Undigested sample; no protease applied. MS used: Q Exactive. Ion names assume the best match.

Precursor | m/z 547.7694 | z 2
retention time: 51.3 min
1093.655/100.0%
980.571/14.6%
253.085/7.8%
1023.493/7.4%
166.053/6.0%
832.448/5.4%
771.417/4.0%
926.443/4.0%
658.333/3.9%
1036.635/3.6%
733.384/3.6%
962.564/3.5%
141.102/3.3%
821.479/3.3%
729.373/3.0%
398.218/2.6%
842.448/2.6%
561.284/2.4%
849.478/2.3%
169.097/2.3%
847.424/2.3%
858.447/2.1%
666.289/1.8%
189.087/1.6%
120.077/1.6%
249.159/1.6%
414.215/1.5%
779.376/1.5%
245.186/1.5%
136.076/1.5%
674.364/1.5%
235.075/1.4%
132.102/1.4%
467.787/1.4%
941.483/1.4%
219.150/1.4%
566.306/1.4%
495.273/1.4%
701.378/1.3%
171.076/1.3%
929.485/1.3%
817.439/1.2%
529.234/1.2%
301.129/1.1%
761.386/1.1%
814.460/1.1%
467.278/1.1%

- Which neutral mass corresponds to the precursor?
  With 1.00728 as the proton mass, (m/z − 1.00728) × 2 = 1093.524 Da.

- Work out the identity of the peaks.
  y2 253.09
y8 1023.49
y1 166.05
int. PFLHYL 771.42
y7 926.44
int. PFLHY 658.33
a2 141.10
b6 729.37
int. FLH 398.22
b7 842.45
int. FLHY 561.28
b2 169.10
y5 666.29
y2-CH4SO 189.09
int. LHY 414.22
y6 779.38
Imm-Y 136.08
y2-H2O 235.08
b5 566.31
int. PFLH 495.27
a6 701.38
b8 929.49
y4 529.23
a7 814.46

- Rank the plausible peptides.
  1. APFLHYLSM(ox), probability 0.99

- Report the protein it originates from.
  Coronin-1A (CORO1A, P31146), residues 301 to 309.

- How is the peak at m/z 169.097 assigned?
  m/z 169.097 = b2; the first 2 residues (AP), charge 1+.

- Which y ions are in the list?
  y1, y2, y4, y5, y6, y7 and y8.

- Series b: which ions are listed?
  b2, b5, b6, b7 and b8.